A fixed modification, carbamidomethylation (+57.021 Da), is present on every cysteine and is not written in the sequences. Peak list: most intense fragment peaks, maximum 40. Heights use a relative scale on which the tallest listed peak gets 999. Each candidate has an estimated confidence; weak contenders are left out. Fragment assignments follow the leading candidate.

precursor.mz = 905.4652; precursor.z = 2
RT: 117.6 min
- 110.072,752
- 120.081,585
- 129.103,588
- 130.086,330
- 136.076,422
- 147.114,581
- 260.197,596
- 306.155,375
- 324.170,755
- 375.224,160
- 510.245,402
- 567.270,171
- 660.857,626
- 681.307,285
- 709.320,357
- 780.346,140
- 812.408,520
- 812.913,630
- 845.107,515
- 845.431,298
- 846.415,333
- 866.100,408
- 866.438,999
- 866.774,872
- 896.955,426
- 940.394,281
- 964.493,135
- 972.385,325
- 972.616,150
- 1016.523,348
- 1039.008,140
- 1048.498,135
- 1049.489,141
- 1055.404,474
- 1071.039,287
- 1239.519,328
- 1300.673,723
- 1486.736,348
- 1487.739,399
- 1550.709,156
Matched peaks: 110.072 (imm H), 129.103 (y1-H2O), 130.086 (y1-NH3), 147.114 (y1), 260.197 (y2), 306.155 (b3-H2O), 324.170 (b3), 375.224 (y3), 510.245 (b4), 567.270 (b5), 681.307 (b6), 812.408 (y14 2+), 812.913 (y14 2+ 13C), 846.415 (y7), 896.955 (precursor-NH3 2+), 964.493 (b9), 1016.523 (y9), 1300.673 (y12), 1486.736 (y13), 1487.739 (y13 13C), 1550.709 (b14)
Assignment: VSHWGNIAVEENVDLK, secure
PTMs: none
Calculated mass: 1808.9057 Da
Backbone bonds with an ion: 10 of 15
From protein: Dolichyl-diphosphooligosaccharide--protein glycosyltransferase subunit 1 (RPN1, P04843)
Organism: Homo sapiens
Precursor neutral mass: 1808.916 Da
Residues whose order the peaks leave open: V1-S2, A8-V9, E10-V13

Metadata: The sample originates from Homo sapiens. Experimental condition: method: Q Exactive, LC-MS/MS. Note that fragmentation was by HCD.